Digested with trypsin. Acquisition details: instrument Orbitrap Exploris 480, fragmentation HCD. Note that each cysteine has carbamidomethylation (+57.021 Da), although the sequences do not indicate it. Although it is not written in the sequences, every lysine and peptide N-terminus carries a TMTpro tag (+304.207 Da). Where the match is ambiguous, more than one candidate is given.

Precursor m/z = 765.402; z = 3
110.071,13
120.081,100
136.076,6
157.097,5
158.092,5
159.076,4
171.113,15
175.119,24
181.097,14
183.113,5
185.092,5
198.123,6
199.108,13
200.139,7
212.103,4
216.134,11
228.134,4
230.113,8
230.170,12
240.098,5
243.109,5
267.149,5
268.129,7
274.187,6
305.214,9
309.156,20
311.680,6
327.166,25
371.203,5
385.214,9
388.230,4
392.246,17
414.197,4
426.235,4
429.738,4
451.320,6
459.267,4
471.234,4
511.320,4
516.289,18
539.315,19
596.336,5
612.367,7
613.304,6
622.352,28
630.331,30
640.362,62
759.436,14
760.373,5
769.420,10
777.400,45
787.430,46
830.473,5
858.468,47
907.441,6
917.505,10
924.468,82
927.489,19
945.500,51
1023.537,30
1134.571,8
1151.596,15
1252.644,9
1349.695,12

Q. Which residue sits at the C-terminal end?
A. Arginine [R].

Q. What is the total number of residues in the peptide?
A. 18 residues long.

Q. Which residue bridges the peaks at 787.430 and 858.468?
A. The match is alanine (A): gap 71.038, residue mass 71.037.

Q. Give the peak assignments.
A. 120.081 = immonium F | 157.097 = int. SP-CO | 158.092 = y1-NH3 | 159.076 = int. AS | 171.113 = int. PT-CO | 175.119 = y1 | 181.097 = int. PT-H2O | 185.092 = int. SP | 199.108 = int. PT | 200.139 = int. QV-CO | 212.103 = int. TQ-H2O | 228.134 = int. QV | 230.113 = int. TQ | 243.109 = int. NGA | 274.187 = y2 | 305.214 = tag ion | 309.156 = int. PTQ-H2O | 327.166 = int. PTQ | 371.203 = y3-NH3 | 388.230 = y3 | 392.246 = b1 | 414.197 = int. SPTQ | 426.235 = int. PTQV | 459.267 = y4 | 511.320 = a2 | 516.289 = y5 | 539.315 = b2 | 612.367 = a3 | 613.304 = y6-NH3 | 622.352 = b3-H2O | 630.331 = y6 | 640.362 = b3 | 759.436 = a4 | 760.373 = y7-NH3 | 769.420 = b4-H2O | 777.400 = y7 | 787.430 = b4 | 830.473 = a5 | 858.468 = b5 | 907.441 = y8-NH3 | 917.505 = a6 | 924.468 = y8 | 927.489 = b6-H2O | 945.500 = b6 | 1023.537 = y9 | 1134.571 = y10-NH3 | 1151.596 = y10 | 1252.644 = y11 | 1349.695 = y12

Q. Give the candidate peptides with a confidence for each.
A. SFTFASPTQVFFNGANVR
Probability: 99%

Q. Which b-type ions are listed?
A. b1, b2, b3, b4, b5 and b6.

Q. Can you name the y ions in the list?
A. y1, y2, y3, y4, y5, y6, y7, y8, y9, y10, y11 and y12.

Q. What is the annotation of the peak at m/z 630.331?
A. What appears at m/z 630.331 is y6, namely the last 6 residues (NGANVR), charge 1+.

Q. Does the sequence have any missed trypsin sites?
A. No site was missed.